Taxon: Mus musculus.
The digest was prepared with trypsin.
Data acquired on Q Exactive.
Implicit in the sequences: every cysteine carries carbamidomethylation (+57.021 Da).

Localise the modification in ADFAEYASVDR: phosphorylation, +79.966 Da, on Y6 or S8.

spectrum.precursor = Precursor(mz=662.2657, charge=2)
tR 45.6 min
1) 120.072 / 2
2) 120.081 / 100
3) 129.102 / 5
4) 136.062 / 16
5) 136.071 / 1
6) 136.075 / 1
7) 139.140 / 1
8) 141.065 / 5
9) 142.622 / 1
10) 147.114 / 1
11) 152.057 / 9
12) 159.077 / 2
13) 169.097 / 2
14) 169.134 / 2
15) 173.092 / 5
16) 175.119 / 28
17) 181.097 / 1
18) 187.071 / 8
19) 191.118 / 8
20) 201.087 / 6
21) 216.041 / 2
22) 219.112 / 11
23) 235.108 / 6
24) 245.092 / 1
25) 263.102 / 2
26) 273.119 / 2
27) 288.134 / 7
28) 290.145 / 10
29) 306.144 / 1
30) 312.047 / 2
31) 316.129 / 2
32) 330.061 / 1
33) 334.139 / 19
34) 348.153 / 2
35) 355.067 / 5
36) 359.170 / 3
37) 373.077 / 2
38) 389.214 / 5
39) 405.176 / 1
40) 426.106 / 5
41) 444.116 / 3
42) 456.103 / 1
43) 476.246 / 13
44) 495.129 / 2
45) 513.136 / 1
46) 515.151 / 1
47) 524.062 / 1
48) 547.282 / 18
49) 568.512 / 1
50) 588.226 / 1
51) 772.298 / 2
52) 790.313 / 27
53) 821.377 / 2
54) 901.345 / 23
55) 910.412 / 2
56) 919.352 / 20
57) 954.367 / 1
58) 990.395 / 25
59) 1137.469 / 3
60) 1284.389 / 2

Y6, not S8, is consistent with y4+ at 476.246 and y5+ at 547.282. Y6 is the site: ADFAEY[Phospho]ASVDR.

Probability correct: 99%
Assigned peaks: 120.081 = imm(F), 136.075 = imm(Y), 159.077 = a2+, 173.092 = internal-AE-CO, 175.119 = y1+, 187.071 = b2+, 191.118 = internal-FA-CO, 201.087 = internal-AE, 216.041 = imm(Y(ph)), 219.112 = internal-FA, 235.108 = internal-DF-CO, 263.102 = internal-DF, 273.119 = y2-NH3+, 290.145 = y2+, 306.144 = a3+, 316.129 = b3-H2O+, 334.139 = b3+, 348.153 = internal-FAE, 355.067 = internal-EY[Phospho]-H2O, 373.077 = internal-EY[Phospho], 389.214 = y3+, 405.176 = b4+, 426.106 = internal-AEY[Phospho]-H2O, 444.116 = internal-AEY[Phospho], 476.246 = y4+, 515.151 = internal-AEY[Phospho]A, 547.282 = y5+, 772.298 = y6-H2O+, 790.313 = y6+, 901.345 = y7-H2O+, 919.352 = y7+, 990.395 = y8+, 1137.469 = y9+